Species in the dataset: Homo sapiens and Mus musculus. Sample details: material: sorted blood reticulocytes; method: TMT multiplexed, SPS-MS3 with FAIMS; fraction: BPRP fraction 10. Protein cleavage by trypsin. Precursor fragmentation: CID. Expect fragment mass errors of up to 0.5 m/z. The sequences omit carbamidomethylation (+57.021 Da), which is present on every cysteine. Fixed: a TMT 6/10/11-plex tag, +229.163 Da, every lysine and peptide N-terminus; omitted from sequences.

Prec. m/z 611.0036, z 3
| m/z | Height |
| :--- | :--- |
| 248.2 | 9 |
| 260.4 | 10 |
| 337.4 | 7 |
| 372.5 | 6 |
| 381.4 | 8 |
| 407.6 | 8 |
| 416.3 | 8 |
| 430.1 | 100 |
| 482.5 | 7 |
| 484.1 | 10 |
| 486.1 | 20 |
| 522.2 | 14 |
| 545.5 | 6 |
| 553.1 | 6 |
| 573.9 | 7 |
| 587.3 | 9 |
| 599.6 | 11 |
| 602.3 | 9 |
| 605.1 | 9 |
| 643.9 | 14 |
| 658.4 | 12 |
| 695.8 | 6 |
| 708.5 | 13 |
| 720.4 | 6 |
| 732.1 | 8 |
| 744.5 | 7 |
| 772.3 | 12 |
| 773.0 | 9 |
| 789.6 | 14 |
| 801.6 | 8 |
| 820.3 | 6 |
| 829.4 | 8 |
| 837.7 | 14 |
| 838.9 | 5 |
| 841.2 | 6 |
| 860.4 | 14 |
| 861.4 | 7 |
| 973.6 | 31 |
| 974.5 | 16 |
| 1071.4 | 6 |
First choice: DRELDIAMIEQLR (prob. 0.99)
Chemical formula: C75[13C]4H136N21[15N]O25S; Bonds covered: 8 of 12; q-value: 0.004; Source protein: Leucine-rich repeat and calponin homology domain-containing protein 1 (Lrch1, P62046); Observed mass: 1829.989 Da
Fragment assignments:
973.6  y8
486.1  b6++
974.5  y8 isotope
522.2  b7++
643.9  b9++
860.4  y7
708.5  b10++
772.3  b11++
658.4  y5
587.3  b8++
605.1  precursor-H2O+++
416.3  y3
861.4  y7 isotope
372.5  b4++